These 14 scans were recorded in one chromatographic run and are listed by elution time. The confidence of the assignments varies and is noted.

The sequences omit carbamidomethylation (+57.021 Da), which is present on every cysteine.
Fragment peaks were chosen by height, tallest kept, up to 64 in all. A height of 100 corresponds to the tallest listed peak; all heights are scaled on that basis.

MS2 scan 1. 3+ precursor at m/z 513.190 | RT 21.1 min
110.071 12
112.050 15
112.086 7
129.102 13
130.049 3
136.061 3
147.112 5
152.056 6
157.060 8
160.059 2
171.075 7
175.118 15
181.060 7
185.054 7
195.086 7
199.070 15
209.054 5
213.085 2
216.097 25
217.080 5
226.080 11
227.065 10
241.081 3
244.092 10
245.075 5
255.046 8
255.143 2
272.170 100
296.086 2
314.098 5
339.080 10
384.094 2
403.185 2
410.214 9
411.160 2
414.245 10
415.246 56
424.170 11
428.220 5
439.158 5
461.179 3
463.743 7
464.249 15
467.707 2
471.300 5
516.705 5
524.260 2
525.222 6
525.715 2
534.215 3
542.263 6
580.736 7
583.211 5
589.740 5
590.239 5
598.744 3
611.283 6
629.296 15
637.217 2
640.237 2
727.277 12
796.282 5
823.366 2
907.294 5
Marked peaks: 175.118 y1 +R, 272.170 y2 +P, 640.237 y5 +NSS(+79.97), 727.277 y6 +S, 461.179 y8²⁺ +GH, 583.211 y10²⁺ +DE, 244.092 b2 +NE, 255.143 y2-NH3, 428.220 y4-H3PO4, 542.263 y5-H3PO4, 629.296 y6-H3PO4, 823.366 y8-H3PO4, 598.744 y11-H3PO4²⁺, 226.080 b2-H2O, 227.065 b2-NH3, 216.097 a2, 195.086 int. GH, 217.080 int. ED-CO, 245.075 int. ED, 411.160 int. EGHS, 110.071 immonium H, 112.086 immonium R-NH3
Peptide call: NEEDEGHSNSS(+79.97)PR
Conf.: 95%
PTMs: phosphorylation on S11
Backbone bonds with an ion: 7 of 12

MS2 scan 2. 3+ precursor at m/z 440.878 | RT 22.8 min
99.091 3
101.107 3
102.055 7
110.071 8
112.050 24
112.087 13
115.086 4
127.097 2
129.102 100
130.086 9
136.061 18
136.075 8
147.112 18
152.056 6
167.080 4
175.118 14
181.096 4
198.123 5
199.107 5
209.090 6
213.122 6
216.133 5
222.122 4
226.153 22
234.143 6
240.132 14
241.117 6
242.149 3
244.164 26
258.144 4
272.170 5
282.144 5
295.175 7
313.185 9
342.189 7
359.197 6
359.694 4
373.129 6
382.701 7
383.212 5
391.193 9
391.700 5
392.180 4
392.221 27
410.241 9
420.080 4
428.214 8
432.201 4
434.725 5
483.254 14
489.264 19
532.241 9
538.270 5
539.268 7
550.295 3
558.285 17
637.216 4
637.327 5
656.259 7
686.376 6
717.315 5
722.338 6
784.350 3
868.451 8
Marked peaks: 147.112 y1 +K, 244.164 y2 +P, 532.241 y9²⁺, 258.144 b2 +KE, 129.102 y1-H2O, 130.086 y1-NH3, 226.153 y2-H2O, 313.185 y3-H3PO4, 428.214 y4-H3PO4, 637.216 y5-NH3, 868.451 y8-H3PO4, 434.725 y8-H3PO4²⁺, 483.254 y9-H3PO4²⁺, 240.132 b2-H2O, 241.117 b2-NH3, 101.107 a1, 282.144 int. PPS, 410.241 int. PPSK, 102.055 immonium E
Peptide call: KEPPSKQDS(+79.97)PK
Conf.: 99%
PTMs: phosphorylation on S9
Backbone bonds with an ion: 3 of 10
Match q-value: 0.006

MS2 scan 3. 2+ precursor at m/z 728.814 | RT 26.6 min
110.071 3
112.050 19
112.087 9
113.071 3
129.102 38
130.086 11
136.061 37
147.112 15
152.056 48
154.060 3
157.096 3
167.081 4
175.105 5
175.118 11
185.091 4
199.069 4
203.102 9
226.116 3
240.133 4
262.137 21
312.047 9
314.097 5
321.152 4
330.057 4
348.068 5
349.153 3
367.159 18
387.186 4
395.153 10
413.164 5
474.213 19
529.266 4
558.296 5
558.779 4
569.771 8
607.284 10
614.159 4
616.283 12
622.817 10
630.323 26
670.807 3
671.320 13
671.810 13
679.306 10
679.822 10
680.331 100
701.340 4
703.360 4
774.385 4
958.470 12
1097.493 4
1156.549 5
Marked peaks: 147.112 y1 +K, 262.137 y2 +D, 474.213 y4 +PD, 703.360 y6 +TK, 774.385 y7 +A, 958.470 y9 +PS, 203.102 b2 +TT, 129.102 y1-H2O, 130.086 y1-NH3, 1156.549 y11-H3PO4, 185.091 b2-H2O, 1097.493 b11-H3PO4, 175.105 a2, 679.822 parent-H3PO4²⁺
Peptide call: TTES(+79.97)PSATKPDDK
Conf.: 90%
PTMs: phosphorylation on S4
Backbone bonds with an ion: 7 of 12
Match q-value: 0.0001

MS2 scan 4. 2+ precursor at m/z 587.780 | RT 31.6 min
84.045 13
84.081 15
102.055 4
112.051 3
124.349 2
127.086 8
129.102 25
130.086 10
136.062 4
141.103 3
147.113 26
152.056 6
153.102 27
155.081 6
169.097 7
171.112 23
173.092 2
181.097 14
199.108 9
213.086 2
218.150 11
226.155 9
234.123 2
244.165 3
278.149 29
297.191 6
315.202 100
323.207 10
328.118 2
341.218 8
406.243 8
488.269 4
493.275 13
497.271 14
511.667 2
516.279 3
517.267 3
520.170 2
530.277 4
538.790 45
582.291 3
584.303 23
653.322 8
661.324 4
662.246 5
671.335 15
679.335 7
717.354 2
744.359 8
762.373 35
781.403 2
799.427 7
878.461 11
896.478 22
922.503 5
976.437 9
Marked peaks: 147.113 y1 +K, 218.150 y2 +A, 315.202 y3 +P, 584.303 y6 +PGD, 671.335 y7 +S, 799.427 y8 +K, 896.478 y9 +P, 497.271 y10²⁺ +P, 129.102 y1-H2O, 130.086 y1-NH3, 297.191 y3-H2O, 653.322 y7-H2O, 488.269 y10-H2O²⁺, 181.097 b2-H3PO4, 278.149 b3-H3PO4, 406.243 b4-H3PO4, 493.275 b5-H3PO4, 762.373 b8-H3PO4, 538.790 parent-H3PO4²⁺, 127.086 int. PG-CO, 141.103 int. PA-CO, 155.081 int. PG, 169.097 int. PA, 213.086 int. DP, 226.155 int. PK, 323.207 int. PPK, 582.291 int. PKSPGD, 84.081 immonium K-NH3
Peptide call: T(+79.97)PPKSPGDPAK
Conf.: 99%
PTMs: phosphorylation on T1
Backbone bonds with an ion: 8 of 10
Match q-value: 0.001

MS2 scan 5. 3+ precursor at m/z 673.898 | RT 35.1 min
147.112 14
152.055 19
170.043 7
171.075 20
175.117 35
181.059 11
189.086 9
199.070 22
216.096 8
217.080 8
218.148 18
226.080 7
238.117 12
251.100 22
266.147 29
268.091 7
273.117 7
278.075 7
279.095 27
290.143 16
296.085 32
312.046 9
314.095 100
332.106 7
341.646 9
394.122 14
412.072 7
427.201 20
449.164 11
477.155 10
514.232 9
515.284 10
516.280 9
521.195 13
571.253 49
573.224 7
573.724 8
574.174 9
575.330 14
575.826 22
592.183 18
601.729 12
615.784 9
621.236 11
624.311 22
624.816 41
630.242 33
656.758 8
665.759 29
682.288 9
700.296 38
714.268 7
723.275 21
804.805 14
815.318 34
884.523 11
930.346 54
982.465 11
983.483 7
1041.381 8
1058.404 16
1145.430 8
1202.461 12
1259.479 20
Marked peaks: 175.117 y1 +R, 290.143 y2 +D, 427.201 y3 +H, 514.232 y4 +S, 571.253 y5 +G, 700.296 y6 +E, 815.318 y7 +D, 930.346 y8 +D, 1058.404 y9 +Q, 1145.430 y10 +S, 573.224 y10²⁺, 1202.461 y11 +G, 601.729 y11²⁺, 1259.479 y12 +G, 630.242 y12²⁺, 665.759 y13²⁺ +A, 723.275 y14²⁺ +D, 804.805 y15²⁺ +Y, 412.072 b3 +S(+79.97)ED, 273.117 y2-NH3, 682.288 y6-H2O, 341.646 y6-H2O²⁺, 1041.381 y9-NH3, 521.195 y9-NH3²⁺, 621.236 y12-H2O²⁺, 656.758 y13-H2O²⁺, 714.268 y14-H2O²⁺, 199.070 b2-H3PO4, 314.095 b3-H3PO4, 477.155 b4-H3PO4, 592.183 b5-H3PO4, 216.096 int. SQ, 251.100 int. DY-CO, 279.095 int. DY, 394.122 int. DYD, 573.724 y10²⁺ iso1
Peptide call: S(+79.97)EDYDAGGSQDDEGSHDR
Conf.: 99%
PTMs: phosphorylation on S1
Backbone bonds with an ion: 15 of 17
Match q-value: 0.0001

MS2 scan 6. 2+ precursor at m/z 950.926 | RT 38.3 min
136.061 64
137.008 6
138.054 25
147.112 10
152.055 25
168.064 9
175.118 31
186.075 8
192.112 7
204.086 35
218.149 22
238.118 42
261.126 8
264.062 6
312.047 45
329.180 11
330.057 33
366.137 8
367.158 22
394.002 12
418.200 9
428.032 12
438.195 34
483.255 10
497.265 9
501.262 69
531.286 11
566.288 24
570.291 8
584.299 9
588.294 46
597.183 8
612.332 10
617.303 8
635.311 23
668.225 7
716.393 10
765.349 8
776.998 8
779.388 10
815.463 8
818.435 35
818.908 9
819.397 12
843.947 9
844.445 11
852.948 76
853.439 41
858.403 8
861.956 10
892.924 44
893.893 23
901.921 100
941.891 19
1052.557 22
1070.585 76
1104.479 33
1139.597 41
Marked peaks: 147.112 y1 +K, 218.149 y2 +A, 501.262 y5 +PGE, 588.294 y6 +S, 716.393 y7 +K, 815.463 y8 +V, 1070.585 y11 +PAS, 818.908 y16²⁺, 329.180 y3-H2O, 483.255 y5-H2O, 570.291 y6-H2O, 1052.557 y11-H2O, 1139.597 y12-H3PO4, 818.435 y17-H3PO4²⁺, 238.118 b3-H3PO4, 367.158 b4-H3PO4, 438.195 b5-H3PO4, 566.288 b6-H3PO4, 901.921 parent-H3PO4²⁺
Peptide call: S(+79.97)PAEAKS(+79.97)PASVKSPGEAK
Conf.: 95%
PTMs: phosphorylation on S1 and phosphorylation on S7
Backbone bonds with an ion: 8 of 17
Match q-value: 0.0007

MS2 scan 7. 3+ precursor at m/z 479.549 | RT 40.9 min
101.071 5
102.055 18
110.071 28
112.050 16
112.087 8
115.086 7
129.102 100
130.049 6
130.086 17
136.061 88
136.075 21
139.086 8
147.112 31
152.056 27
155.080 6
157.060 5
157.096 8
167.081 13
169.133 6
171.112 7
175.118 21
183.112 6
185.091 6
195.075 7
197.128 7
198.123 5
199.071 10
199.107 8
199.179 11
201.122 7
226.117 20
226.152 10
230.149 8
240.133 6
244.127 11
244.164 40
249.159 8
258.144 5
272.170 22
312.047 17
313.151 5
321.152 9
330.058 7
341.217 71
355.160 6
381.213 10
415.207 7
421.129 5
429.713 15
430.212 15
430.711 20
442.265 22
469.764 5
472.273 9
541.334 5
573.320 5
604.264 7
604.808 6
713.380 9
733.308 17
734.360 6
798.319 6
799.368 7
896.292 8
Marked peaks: 147.112 y1 +K, 244.164 y2 +P, 341.217 y3 +P, 171.112 y3²⁺, 442.265 y4 +T, 541.334 y5 +V, 713.380 y7 +GD, 244.127 b2 +DK, 896.292 b8, 129.102 y1-H2O, 130.086 y1-NH3, 226.117 b2-H2O, 313.151 b3-H3PO4, 798.319 b8-H3PO4, 102.055 immonium E
Peptide call: DKS(+79.97)PSEGDVTPPK
Conf.: 85%
Not ruled out: DKSPS(+79.97)EGDVTPPK (15%)
PTMs: phosphorylation on S3
Backbone bonds with an ion: 7 of 12
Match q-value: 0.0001

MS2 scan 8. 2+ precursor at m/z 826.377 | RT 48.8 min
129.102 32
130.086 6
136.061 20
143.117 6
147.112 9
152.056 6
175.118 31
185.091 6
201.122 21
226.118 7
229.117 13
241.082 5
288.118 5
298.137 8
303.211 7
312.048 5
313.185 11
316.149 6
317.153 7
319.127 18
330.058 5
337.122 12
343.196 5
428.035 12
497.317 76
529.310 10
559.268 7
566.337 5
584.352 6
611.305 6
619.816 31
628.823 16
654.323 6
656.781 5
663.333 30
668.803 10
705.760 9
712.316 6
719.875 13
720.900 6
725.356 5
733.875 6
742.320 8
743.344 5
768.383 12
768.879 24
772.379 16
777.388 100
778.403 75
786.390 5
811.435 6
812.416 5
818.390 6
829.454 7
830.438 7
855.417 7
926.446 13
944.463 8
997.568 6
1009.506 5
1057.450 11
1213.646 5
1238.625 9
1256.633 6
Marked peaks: 175.118 y1 +R, 303.211 y2 +K, 497.317 y4 +PP, 668.803 y11²⁺, 712.316 y12²⁺ +S, 229.117 b2 +DI, 316.149 b3 +S, 566.337 y5-H3PO4, 926.446 y8-H3PO4, 1238.625 y11-H3PO4, 619.816 y11-H3PO4²⁺, 663.333 y12-H3PO4²⁺, 719.875 y13-H3PO4²⁺, 298.137 b3-H2O, 611.305 b6-NH3, 1057.450 b10-H3PO4, 201.122 a2, 777.388 parent-H3PO4²⁺, 185.091 int. SP, 313.185 int. PSK
Peptide call: DISPSKDNMS(+79.97)PPKR
Conf.: 95%
PTMs: phosphorylation on S10
Backbone bonds with an ion: 5 of 13

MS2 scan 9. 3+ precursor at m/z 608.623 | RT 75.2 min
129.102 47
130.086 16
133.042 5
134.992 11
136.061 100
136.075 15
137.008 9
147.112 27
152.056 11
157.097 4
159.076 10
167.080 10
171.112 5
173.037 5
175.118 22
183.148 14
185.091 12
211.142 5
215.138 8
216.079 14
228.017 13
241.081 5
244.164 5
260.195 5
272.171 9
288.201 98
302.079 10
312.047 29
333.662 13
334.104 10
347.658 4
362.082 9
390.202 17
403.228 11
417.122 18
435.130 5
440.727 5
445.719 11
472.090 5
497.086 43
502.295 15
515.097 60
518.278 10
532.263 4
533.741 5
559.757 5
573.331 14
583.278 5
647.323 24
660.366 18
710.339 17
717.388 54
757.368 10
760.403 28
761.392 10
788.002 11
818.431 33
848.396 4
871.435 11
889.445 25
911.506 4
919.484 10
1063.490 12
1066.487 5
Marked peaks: 175.118 y1 +R, 288.201 y2 +I, 403.228 y3 +D, 502.295 y4 +V, 573.331 y5 +A, 660.366 y6 +S, 717.388 y7 +G, 818.431 y8 +T, 919.484 y9 +T, 211.142 b2 +LP, 710.339 b9-H3PO4, 183.148 a2
Peptide call: LPSGSGAAS(+79.97)PTTGSAVDIR
Conf.: 75%
Not ruled out: LPS(+79.97)GSGAASPTTGSAVDIR (10%); LPSGS(+79.97)GAASPTTGSAVDIR (10%)

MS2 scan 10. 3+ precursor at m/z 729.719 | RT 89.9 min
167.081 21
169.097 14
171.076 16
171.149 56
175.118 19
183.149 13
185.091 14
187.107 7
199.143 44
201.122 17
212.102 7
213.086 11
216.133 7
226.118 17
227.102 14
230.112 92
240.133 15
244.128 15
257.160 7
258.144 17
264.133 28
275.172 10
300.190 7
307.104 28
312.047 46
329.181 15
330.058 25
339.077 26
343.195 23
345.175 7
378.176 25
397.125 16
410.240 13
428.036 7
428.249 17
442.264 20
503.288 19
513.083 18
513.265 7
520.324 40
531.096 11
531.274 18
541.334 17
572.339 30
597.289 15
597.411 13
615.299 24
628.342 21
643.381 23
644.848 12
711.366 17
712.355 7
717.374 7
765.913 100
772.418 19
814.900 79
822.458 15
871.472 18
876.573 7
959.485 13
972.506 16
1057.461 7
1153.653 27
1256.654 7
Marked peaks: 275.172 y2 +QK, 572.339 y5 +PSL, 643.381 y6 +A, 772.418 y7 +E, 871.472 y8 +V, 1153.653 y11 +PGK, 711.366 y13²⁺ +TS(+79.97), 199.143 b2 +VV, 300.190 b3 +T, 428.249 b4 +Q, 541.334 b5 +L, 257.160 y2-H2O, 258.144 y2-NH3, 814.900 y16-H2O²⁺, 410.240 b4-H2O, 171.149 a2, 212.102 int. GAT-H2O, 226.118 int. PGA, 230.112 int. GAT, 329.181 int. VTQ, 343.195 int. TQL, 442.264 int. VTQL
Peptide call: VVTQLPGATS(+79.97)PGKVEAPSLQK
Conf.: 85%
Not ruled out: VVTQLPGAT(+79.97)SPGKVEAPSLQK (15%)
PTMs: phosphorylation on S10
Backbone bonds with an ion: 11 of 20

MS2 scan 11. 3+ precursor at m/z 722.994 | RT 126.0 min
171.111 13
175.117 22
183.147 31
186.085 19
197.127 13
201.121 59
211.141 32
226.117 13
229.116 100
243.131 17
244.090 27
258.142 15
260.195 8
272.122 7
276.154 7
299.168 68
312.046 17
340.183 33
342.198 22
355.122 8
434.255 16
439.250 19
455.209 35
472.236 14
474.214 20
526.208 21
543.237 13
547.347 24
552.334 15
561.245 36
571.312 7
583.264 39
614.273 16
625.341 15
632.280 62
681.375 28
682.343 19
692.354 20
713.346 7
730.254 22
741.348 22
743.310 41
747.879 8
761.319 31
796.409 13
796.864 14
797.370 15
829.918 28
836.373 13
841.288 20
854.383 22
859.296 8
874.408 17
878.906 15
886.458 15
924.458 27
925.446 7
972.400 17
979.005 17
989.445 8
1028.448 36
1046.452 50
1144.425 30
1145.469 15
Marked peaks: 276.154 y2 +EK, 730.254 y6, 859.296 y7 +E, 1144.425 y10 +GDL, 229.116 b2 +VE, 342.198 b3 +L, 439.250 b4 +P, 552.334 b5 +L, 681.375 b6 +E, 796.409 b7 +D, 924.458 b8 +Q, 258.142 y2-H2O, 474.214 y4-H3PO4, 561.245 y5-H3PO4, 632.280 y6-H3PO4, 761.319 y7-H3PO4, 841.288 y7-H2O, 874.408 y8-H3PO4, 989.445 y9-H3PO4, 1046.452 y10-H3PO4, 201.121 a2, 183.147 int. LP-CO, 211.141 int. LP, 243.131 int. EL, 244.090 int. DQ, 272.122 int. VGD, 340.183 int. ELP, 455.209 int. PLED, 583.264 int. PLEDQ
Peptide call: VELPLEDQVGDLEASS(+79.97)EEK
Conf.: 95%
PTMs: phosphorylation on S16
Backbone bonds with an ion: 11 of 18

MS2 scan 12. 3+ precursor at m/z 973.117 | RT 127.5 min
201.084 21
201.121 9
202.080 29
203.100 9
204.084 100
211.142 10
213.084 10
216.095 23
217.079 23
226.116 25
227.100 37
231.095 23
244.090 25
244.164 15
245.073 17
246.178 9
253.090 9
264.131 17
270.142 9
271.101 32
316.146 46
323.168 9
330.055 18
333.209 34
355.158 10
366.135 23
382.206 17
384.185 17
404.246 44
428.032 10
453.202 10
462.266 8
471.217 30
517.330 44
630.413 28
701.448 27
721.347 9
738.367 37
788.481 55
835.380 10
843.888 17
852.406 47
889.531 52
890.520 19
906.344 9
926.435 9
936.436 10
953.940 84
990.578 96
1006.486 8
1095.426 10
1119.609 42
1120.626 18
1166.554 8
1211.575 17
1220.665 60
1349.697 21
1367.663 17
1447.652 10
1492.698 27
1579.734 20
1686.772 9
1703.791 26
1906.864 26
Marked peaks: 246.178 y2 +VK, 333.209 y3 +S, 404.246 y4 +A, 517.330 y5 +L, 630.413 y6 +I, 701.448 y7 +A, 788.481 y8 +S, 889.531 y9 +T, 990.578 y10 +T, 1119.609 y11 +E, 1220.665 y12 +T, 1349.697 y13 +E, 202.080 b2 +NS, 1166.554 y24-NH3²⁺, 271.101 b3-H2O, 384.185 b4-H2O, 471.217 b5-H3PO4, 738.367 b8-H3PO4, 852.406 b9-H3PO4, 201.121 int. SL, 203.100 int. TT, 213.084 int. ET-H2O, 216.095 int. NT, 217.079 int. SE, 231.095 int. ET, 382.206 int. PGLN
Peptide call: NSSLS(+79.97)PGLNTSNGDGSETETTSAILASVK
Conf.: 65%
Not ruled out: NSS(+79.97)LSPGLNTSNGDGSETETTSAILASVK (30%)

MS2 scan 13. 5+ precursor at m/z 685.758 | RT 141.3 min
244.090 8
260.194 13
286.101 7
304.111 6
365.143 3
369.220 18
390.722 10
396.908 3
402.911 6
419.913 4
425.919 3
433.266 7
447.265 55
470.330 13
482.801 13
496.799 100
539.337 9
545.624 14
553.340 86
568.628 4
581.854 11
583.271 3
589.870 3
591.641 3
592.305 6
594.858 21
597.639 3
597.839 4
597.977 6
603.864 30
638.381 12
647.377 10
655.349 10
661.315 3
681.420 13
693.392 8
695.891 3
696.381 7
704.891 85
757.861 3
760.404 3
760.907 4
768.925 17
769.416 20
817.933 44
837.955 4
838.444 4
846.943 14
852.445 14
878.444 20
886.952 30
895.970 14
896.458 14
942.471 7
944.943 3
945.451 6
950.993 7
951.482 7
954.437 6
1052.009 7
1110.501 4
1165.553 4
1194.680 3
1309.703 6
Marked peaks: 260.194 y2 +LK, 470.330 y4 +PL, 681.420 y6 +PN, 1194.680 y10, 597.839 y10²⁺, 1309.703 y11 +D, 655.349 y11²⁺, 769.416 y13²⁺ +EV, 817.933 y14²⁺ +P, 545.624 y14³⁺, 944.943 y16²⁺ +SS(+79.97), 390.722 b7²⁺, 447.265 b8²⁺ +L, 496.799 b9²⁺ +V, 553.340 b10²⁺ +L, 603.864 b11²⁺ +T, 402.911 b11³⁺, 647.377 b12²⁺ +S, 704.891 b13²⁺ +D, 768.925 b14²⁺ +Q, 852.445 y15-H3PO4²⁺, 594.858 b11-H2O²⁺, 638.381 b12-H2O²⁺, 695.891 b13-H2O²⁺, 696.381 b13-NH3²⁺, 760.404 b14-NH3²⁺, 846.943 b16-H3PO4²⁺, 244.090 int. DQ, 286.101 int. TSD-H2O, 304.111 int. TSD, 760.907 b14-NH3²⁺ iso1, 945.451 y16²⁺ iso1
Peptide call: RRPTPATLVLTSDQSS(+79.97)PEVDEDRIPNPLLK
Conf.: 95%
PTMs: phosphorylation on S16
Backbone bonds with an ion: 15 of 29
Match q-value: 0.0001

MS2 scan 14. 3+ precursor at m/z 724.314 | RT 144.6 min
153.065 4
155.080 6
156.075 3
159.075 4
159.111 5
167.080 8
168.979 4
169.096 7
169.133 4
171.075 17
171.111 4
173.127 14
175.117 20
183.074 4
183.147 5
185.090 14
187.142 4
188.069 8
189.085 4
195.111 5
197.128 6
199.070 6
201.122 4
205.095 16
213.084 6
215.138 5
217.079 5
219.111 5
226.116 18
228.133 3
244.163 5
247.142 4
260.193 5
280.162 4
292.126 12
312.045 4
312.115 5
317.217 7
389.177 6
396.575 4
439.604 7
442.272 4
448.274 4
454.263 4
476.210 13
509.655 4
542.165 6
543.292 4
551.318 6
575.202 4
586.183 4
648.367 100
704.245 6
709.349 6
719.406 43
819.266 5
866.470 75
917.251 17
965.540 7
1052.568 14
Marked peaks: 260.193 y2 +LK, 317.217 y3 +G, 159.111 y3²⁺, 551.318 y5 +SF, 648.367 y6 +P, 719.406 y7 +A, 866.470 y8 +F, 965.540 y9 +V, 1052.568 y10 +S, 917.251 b7, 575.202 b5-H3PO4, 704.245 b6-H3PO4, 819.266 b7-H3PO4, 167.080 int. PS-H2O, 169.096 int. AP, 171.075 int. TS-H2O, 171.111 int. GL, 185.090 int. PS, 189.085 int. TS, 199.070 int. DT-H2O, 205.095 int. FG, 217.079 int. DT, 219.111 int. FA, 247.142 int. VF, 292.126 int. SFG, 389.177 int. PSFG
Peptide call: FDS(+79.97)NEEDTTSVFAPSFGLK
Conf.: 98%
PTMs: phosphorylation on S3
Backbone bonds with an ion: 9 of 18
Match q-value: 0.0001

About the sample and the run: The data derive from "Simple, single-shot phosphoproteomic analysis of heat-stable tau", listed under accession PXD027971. Species in the dataset: Macaca mulatta and Rattus norvegicus. Proteins were proteolysed with trypsin. The instrument was Q Exactive.